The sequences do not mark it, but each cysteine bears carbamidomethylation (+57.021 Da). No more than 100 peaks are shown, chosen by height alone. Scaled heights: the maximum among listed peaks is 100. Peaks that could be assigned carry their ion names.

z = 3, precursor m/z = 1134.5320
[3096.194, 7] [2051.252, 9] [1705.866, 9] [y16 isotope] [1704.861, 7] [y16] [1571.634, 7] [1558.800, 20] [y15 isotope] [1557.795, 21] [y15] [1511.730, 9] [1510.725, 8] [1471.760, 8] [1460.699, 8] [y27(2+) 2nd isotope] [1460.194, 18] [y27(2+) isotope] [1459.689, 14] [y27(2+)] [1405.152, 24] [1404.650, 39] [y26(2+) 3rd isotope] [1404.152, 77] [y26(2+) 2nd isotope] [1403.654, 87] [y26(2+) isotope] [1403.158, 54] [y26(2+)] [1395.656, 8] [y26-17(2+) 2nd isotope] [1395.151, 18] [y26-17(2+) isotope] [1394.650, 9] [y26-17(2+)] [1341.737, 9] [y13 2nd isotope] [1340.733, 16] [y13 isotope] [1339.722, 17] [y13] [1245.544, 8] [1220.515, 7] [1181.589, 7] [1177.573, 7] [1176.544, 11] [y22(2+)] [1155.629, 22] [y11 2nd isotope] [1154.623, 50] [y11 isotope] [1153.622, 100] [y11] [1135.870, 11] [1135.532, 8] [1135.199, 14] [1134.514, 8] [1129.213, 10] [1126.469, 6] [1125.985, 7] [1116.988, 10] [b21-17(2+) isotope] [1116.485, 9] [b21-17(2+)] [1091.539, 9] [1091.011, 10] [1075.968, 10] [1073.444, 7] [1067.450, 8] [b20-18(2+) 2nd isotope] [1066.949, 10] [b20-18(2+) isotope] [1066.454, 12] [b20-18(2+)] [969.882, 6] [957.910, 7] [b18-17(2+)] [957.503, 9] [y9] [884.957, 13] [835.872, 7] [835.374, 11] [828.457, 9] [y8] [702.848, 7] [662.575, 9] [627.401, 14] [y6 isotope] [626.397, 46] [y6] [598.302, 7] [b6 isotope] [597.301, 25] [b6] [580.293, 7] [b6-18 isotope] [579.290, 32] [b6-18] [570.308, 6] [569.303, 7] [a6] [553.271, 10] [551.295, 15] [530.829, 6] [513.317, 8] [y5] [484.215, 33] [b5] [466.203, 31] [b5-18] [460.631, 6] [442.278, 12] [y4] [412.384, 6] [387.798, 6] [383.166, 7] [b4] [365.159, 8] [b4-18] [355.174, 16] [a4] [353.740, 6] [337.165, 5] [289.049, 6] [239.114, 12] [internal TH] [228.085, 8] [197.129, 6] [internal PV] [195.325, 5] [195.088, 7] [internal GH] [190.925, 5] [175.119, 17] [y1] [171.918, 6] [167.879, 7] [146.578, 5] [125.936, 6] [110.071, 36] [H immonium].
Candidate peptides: {"SGTHTLPVEQGDMQGHFSMSVPVESDIAPVAR and a sodium ion in place of a proton (+21.982 Da), position not fixed by the fragments": 0.40, "other": 0.60}

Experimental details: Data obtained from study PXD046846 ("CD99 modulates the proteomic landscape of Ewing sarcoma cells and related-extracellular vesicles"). Sample organism: Homo sapiens. The sample: strain: TC-71; material: extracellular vesicles from cell culture medium; health: Ewing sarcoma; medium: IMDM with 10% vesicle-depleted fetal bovine serum; time: 24 h conditioning; extract: RIPA lysate, tryptic digest. The protease used was trypsin. Source instrument: Q Exactive.